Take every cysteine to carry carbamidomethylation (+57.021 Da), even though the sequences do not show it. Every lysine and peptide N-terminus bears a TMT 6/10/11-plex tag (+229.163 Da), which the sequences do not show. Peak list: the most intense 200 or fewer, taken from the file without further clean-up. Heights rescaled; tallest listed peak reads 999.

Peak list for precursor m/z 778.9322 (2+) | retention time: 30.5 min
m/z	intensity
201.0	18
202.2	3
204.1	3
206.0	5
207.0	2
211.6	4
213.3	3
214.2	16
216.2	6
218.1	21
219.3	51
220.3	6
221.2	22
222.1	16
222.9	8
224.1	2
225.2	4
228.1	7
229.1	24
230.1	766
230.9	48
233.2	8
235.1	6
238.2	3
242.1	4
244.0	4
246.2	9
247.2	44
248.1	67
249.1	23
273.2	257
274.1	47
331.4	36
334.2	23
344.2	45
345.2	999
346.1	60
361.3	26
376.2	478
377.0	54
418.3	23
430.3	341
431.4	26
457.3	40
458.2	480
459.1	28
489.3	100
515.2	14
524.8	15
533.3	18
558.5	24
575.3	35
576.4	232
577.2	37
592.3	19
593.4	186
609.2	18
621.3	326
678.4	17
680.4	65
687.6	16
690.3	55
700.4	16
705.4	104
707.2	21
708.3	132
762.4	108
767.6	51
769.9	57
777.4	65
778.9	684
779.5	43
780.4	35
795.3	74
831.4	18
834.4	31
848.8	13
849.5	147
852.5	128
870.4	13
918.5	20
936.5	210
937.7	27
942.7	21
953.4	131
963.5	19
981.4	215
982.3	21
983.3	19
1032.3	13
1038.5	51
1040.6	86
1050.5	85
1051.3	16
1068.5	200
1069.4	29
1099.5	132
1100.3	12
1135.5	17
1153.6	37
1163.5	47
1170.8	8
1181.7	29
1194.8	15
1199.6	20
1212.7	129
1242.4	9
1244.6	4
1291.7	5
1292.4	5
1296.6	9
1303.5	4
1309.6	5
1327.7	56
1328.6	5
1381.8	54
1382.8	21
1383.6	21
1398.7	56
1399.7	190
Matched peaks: 345.2 b1, 376.2 y1, 377.0 y1 13C, 430.3 a2, 458.2 b2, 459.1 b2 13C, 489.3 y2, 558.5 y3-H2O, 576.4 y3, 577.2 y3 13C, 593.4 a3, 621.3 b3, 680.4 a4, 690.3 b4-H2O, 705.4 y4, 708.3 b4, 762.4 y5, 769.9 precursor-H2O^2, 795.3 b5, 834.4 b6-H2O, 849.5 y6, 852.5 b6, 918.5 y7-H2O, 936.5 y7, 937.7 y7 13C, 953.4 a7, 981.4 b7, 982.3 b7 13C, 1040.6 a8, 1050.5 b8-H2O, 1068.5 b8, 1069.4 b8 13C, 1099.5 y8, 1153.6 a9, 1163.5 b9-H2O, 1181.7 b9, 1212.7 y9
ID: DLYSSGESIK
Estimated probability: 0.99
Could also be: none
Chemical formula: C63[13C]8H115N13[15N]2O23
Calculated monoisotopic mass: 1555.8499 Da
Error: -0.1 ppm
Explained intensity: 61%
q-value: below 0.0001
Source protein: Mucin-2 (Muc2, Q80Z19)
Location: 825-834
Stretches of unproven order: none

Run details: This one is from Mus musculus. Digested with trypsin. What were the spectra measured on? Orbitrap Eclipse. Fragment m/z values are accurate only to about 0.5.